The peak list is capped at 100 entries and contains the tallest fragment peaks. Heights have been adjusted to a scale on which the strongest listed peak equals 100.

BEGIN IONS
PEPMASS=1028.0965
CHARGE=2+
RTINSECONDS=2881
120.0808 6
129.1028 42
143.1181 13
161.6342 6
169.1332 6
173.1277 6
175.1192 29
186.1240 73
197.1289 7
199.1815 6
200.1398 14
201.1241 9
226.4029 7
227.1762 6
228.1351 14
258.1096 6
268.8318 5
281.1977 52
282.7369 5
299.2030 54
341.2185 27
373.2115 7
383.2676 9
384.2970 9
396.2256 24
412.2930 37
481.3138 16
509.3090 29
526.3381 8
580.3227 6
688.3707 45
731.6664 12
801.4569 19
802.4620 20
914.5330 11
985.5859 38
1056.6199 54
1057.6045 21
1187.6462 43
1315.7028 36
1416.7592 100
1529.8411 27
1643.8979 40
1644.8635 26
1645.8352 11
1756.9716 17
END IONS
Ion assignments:
mz,ion
175.12,y1 +R
688.37,y6
801.46,y7 +L
914.53,y8 +L
985.59,y9 +A
1056.62,y10 +A
1187.65,y11 +M
1315.70,y12 +Q
1416.76,y13 +T
1529.84,y14 +I
1643.90,y15 +N
1756.97,y16 +L
186.12,b2 +GK
299.20,b3 +I
412.29,b4 +L
526.34,b5 +N
281.20,b3-H2O
509.31,b5-NH3
384.30,a4
173.13,internal SI-CO
199.18,internal IL-CO
200.14,internal LN-CO
201.12,internal SI
227.18,internal IL
228.14,internal LN
341.22,internal ILN
Peptide: GKILNITQMAALLGQQSIR
P(correct): 99%
Other candidates: none close
Modified residues: none
Formula: C89H159N27O26S
Precursor mass error: +5.6 ppm
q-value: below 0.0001

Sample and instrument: The sample under study is from Pyrococcus furiosus. Sample details: material: His-tag affinity eluate from cell lysate; genotype: His-tagged rpoD (RNA polymerase subunit D); treatment: pulldown bait: His-tagged RNA polymerase; time: 12 hours growth; medium: half-strength SME with yeast extract, peptone, pyruvate; setting: 95 °C, anaerobic. The protease here was trypsin. Instrument = Q Exactive HF.